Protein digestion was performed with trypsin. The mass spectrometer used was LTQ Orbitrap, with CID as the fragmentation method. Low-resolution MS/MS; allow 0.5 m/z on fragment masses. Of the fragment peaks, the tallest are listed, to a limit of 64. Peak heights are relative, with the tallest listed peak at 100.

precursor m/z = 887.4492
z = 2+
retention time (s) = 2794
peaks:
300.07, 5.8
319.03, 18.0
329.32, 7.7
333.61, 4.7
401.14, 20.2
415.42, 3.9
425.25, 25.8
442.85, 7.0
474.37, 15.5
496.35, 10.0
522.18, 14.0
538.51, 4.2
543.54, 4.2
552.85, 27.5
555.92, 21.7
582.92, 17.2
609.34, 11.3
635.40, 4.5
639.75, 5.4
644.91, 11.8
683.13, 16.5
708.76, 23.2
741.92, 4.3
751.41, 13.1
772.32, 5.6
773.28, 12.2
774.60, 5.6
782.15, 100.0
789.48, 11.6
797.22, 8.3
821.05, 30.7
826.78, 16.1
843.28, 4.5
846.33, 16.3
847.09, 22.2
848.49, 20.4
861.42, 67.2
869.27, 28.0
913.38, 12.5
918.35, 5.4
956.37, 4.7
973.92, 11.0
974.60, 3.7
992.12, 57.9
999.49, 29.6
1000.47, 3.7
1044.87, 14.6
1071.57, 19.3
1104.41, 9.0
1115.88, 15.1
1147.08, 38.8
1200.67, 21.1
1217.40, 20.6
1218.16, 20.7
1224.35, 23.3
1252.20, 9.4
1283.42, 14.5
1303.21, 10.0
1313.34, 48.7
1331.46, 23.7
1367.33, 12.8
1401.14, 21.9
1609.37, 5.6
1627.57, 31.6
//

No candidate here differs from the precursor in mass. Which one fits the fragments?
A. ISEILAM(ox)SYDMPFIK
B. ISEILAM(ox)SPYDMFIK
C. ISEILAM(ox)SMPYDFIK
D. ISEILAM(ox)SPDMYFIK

The answer is ISEILAM(ox)SMPYDFIK, option C. Count the b and y ions that match: 13 for A, 13 for B, 16 for C and 12 for D.

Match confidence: near certain, 99%
Peak annotations:
y6 782.15
b8 861.42
b9 992.12
y9 1147.08
b14 1627.57
y11 1331.46
a11 1224.35
b5 555.92
y10 1218.16
y4 522.18
b12 1367.33
y7 913.38
b11 1252.20
b4 442.85
b14-H2O 1609.37
b8-H2O 843.28